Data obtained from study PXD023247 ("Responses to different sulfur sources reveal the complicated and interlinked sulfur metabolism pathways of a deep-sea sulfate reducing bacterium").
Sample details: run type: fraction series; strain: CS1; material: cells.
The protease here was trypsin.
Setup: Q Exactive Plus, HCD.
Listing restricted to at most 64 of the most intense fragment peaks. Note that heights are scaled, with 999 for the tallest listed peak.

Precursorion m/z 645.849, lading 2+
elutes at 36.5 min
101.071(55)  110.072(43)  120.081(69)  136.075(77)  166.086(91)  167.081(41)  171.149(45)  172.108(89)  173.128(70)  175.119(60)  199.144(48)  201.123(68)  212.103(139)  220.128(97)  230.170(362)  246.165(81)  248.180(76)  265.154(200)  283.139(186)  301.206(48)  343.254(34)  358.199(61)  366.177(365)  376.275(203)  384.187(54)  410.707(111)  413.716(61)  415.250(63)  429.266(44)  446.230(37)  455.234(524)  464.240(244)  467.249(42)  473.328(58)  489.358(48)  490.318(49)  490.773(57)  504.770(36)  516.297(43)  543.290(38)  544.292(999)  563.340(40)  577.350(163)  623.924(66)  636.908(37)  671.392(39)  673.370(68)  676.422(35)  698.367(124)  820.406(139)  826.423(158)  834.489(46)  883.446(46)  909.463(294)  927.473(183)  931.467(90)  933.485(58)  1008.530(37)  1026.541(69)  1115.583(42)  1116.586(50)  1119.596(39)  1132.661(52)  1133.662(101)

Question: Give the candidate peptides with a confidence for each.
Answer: (tmt)-NAEPGQTVVF - confident

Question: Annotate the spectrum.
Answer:
- immonium Q, 101.07
- immonium F, 120.08
- y1, 166.09
- tag ion, 230.17
- y2, 265.15
- internal PGQ, 283.14
- internal PGQT, 384.19
- b2, 415.25
- a3, 516.30
- b3, 544.29
- b5, 698.37
- b6, 826.42
- b7-H2O, 909.46
- b7, 927.47
- b8-H2O, 1008.53
- b8, 1026.54

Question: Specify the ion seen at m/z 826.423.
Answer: m/z 826.423 is due to b6, that is, the first 6 residues (NAEPGQ), charge 1+.